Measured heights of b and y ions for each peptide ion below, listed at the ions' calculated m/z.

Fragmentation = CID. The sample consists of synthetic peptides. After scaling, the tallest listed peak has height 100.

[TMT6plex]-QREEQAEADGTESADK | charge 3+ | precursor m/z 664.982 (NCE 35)
257.6686 3 b2++
262.1397 7 y2
322.1899 2 b3++
333.1768 4 y3
358.2288 2 b1
386.7112 10 b4++
420.2089 17 y4
450.7405 5 b5++
486.2590 7 b6++
511.7173 2 y10++
514.3299 1 b2
547.2358 2 y11++
549.2515 5 y5
550.7803 29 b7++
586.2989 15 b8++
611.2651 7 y12++
643.3725 100 b3
650.2991 18 y6
672.3231 7 b10++
707.3206 24 y7
722.8469 17 b11++
740.3077 2 y14++
772.4151 3 b4
787.3682 47 b12++
818.3583 3 y15++
822.3476 24 y8
830.8842 21 b13++
866.4028 17 b14++
893.3847 9 y9
900.4736 2 b5
923.9163 82 b15++
971.5108 2 b6
1022.4272 2 y10
1093.4644 3 y11
1171.5905 2 b8
1221.5229 1 y12
1286.6174 2 b9

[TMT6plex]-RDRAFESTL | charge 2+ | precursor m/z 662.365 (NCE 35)
233.1496 1 y2
320.1816 3 y3
364.7219 3 b4++
386.2713 22 b1
412.2191 1 y7++
438.2561 17 b5++
501.2982 68 b2
502.7774 81 b6++
546.2934 22 b7++
596.2926 64 y5
728.4365 1 b4
823.4308 100 y7
938.4578 33 y8

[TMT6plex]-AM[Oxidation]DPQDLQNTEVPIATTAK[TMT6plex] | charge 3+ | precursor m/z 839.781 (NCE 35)
301.2073 1 b1
376.2757 20 y1
417.2683 1 y6++
447.3128 24 y2
448.2427 8 b2
465.7947 20 y7++
515.3289 6 y8++
548.3605 8 y3
563.2697 5 b3
649.4082 16 y4
660.3224 1 b4
687.3955 2 y11++
720.4453 11 y5
751.4248 5 y12++
788.3810 8 b5
807.9669 100 y13++
865.4803 1 y14++
903.4080 4 b6
929.5096 4 y15++
930.5822 80 y7
978.0360 2 y16++
1016.4920 11 b7
1029.6505 10 y8
1109.0671 1 y18++
1144.5505 13 b8
1158.6931 3 y9
1258.5935 4 b9
1259.7408 2 y10
1488.6838 4 b11
1587.7522 15 b12

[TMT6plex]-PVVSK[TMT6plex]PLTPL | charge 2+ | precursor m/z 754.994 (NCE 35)
229.1547 2 y2
330.2024 1 y3
426.2914 6 b2
485.3285 17 b5++
525.3598 9 b3
533.8549 1 b6++
540.3392 3 y5
590.3969 24 b7++
612.3918 3 b4
640.9208 100 b8++
689.4471 33 b9++
897.5970 2 y6
969.6497 9 b5
984.6291 8 y7
1083.6975 6 y8
1179.7865 2 b7
1182.7659 1 y9
1280.8342 5 b8

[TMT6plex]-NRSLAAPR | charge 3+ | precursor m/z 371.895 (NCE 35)
175.1190 17 y1
207.6266 1 y4++
250.6608 42 b2++
264.1686 5 y5++
272.1717 17 y2
294.1768 16 b3++
307.6847 3 y6++
343.2088 27 y3
344.2131 12 b1
350.7188 11 b4++
385.7352 4 y7++
386.2374 23 b5++
414.2459 70 y4
421.7559 100 b6++
470.2823 24 b7++
500.3142 3 b2
527.3300 22 y5
587.3463 1 b3
614.3621 19 y6
771.4675 1 b5
842.5046 1 b6

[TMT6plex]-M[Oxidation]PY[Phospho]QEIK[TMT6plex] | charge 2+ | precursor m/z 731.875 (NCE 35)
376.2757 19 y1
377.2056 56 b1
489.3598 16 y2
543.7753 10 y6++
618.4024 3 y3
717.2880 3 b3
746.4610 2 y4
845.3466 1 b4
974.3892 7 b5
989.4906 4 y5
1086.5433 100 y6
1087.4733 90 b6

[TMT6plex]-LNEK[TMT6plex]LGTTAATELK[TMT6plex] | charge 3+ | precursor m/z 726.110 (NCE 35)
343.2543 6 b1
376.2757 23 y1
457.2972 6 b2
472.3025 14 b4++
489.3598 38 y2
528.8445 18 b5++
557.3552 15 b6++
586.3398 17 b3
607.8791 19 b7++
617.3662 1 y10++
618.4024 18 y3
658.4030 40 b8++
693.9215 100 b9++
719.4501 23 y4
729.4401 12 b10++
779.9639 14 b11++
790.4872 30 y5
795.9952 20 y11++
844.4852 56 b12++
860.5165 6 y12++
861.5243 18 y6
901.0272 15 b13++
917.5380 30 y13++
943.5977 2 b4
962.5720 13 y7
1056.6818 3 b5
1063.6196 5 y8
1113.7032 2 b6
1120.6411 10 y9
1214.7509 2 b7
1233.7252 4 y10
1386.8357 1 b9
1457.8728 2 b10

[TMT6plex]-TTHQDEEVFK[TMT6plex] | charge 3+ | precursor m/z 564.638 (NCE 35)
331.2179 1 b1
349.1952 10 b4++
376.2757 17 y1
406.7086 23 b5++
432.2656 3 b2
471.2299 21 b6++
498.2660 1 y6++
523.3442 67 y2
535.7512 100 b7++
569.3245 5 b3
585.2855 55 b8++
622.4125 27 y3
658.8196 7 b9++
697.3831 3 b4
751.4551 12 y4
812.4100 2 b5
880.4977 6 y5
941.4526 1 b6
995.5247 5 y6

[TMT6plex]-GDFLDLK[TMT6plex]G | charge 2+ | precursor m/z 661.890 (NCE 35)
287.1917 2 b1
402.2186 35 b2
433.2972 10 y2
461.2840 1 y6++
518.7974 4 y7++
546.3813 95 y3
549.2870 15 b3
624.3737 36 b7++
774.4922 7 y5
777.3980 100 b5
890.4821 7 b6
921.5607 35 y6
1036.5876 4 y7

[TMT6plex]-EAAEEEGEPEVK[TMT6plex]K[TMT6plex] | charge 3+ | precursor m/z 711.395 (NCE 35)
359.2128 7 b1
367.2704 3 y2++
376.2757 8 y1
416.8047 14 y3++
430.2499 7 b2
481.3260 1 y4++
501.2870 7 b3
529.8524 100 y5++
594.3737 3 y6++
622.8843 18 y7++
630.3297 12 b4
687.4056 10 y8++
733.5336 7 y2
751.9269 6 y9++
759.3722 12 b5
816.4482 5 y10++
832.6021 3 y3
851.9668 7 y11++
878.9539 1 b12++
887.4854 18 y12++
888.4148 22 b6
945.4363 8 b7
961.6447 2 y4
1058.6974 14 y5
1074.4789 40 b8
1244.7615 2 y7
1300.5742 4 b10
1399.6426 1 b11

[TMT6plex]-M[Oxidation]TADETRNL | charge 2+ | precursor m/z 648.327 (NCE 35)
503.2936 100 y4
525.7580 20 b7++
582.7795 40 b8++
632.3362 80 y5
664.3173 40 b4
793.3599 60 b5

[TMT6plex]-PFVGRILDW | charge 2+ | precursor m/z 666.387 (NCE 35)
320.1241 1 y2
393.7448 4 b5++
450.2869 2 b6++
474.2914 2 b2
506.8289 6 b7++
564.3423 100 b8++
573.3598 42 b3
630.3813 2 b4
759.4148 2 y6
858.4832 1 y7
899.5665 1 b6

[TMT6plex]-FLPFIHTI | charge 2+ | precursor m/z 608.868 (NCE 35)
233.1496 2 y2
315.6841 2 y5++
370.2085 14 y3
377.2386 2 b1
483.2926 3 y4
490.3227 9 b2
492.7971 100 b6++
543.3209 96 b7++
587.3754 24 b3
630.3610 1 y5
727.4138 5 y6
734.4438 12 b4
840.4978 1 y7
847.5280 62 b5
984.5869 4 b6

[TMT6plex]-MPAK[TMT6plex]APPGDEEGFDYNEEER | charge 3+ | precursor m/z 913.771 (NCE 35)
304.1616 6 y2
361.2107 20 b1
433.2041 5 y3
443.7829 18 b4++
458.2635 1 b2
479.3014 24 b5++
527.8278 7 b6++
529.3006 4 b3
562.2467 2 y4
579.7385 2 y9++
604.8649 3 b8++
662.3784 82 b9++
676.2897 4 y5
726.8997 13 b10++
791.4210 15 b11++
794.8054 2 y13++
819.9317 5 b12++
839.3530 57 y6
843.3317 4 y14++
886.5585 17 b4
891.8581 61 y15++
893.4659 15 b13++
927.3766 1 y16++
950.9794 64 b14++
954.3799 7 y7
957.5956 33 b5
1032.5111 6 b15++
1089.5325 8 b16++
1101.4484 3 y8
1106.0056 6 y17++
1141.5242 3 y18++
1154.0538 12 b17++
1158.4698 19 y9
1190.0505 100 y19++
1218.5751 18 b18++
1283.0964 18 b19++
1287.5125 9 y10
1323.7495 2 b9
1416.5551 28 y11
1452.7921 1 b10
1531.5819 3 y12
1588.6034 5 y13
1685.6561 7 y14
1782.7090 16 y15
1853.7461 3 y16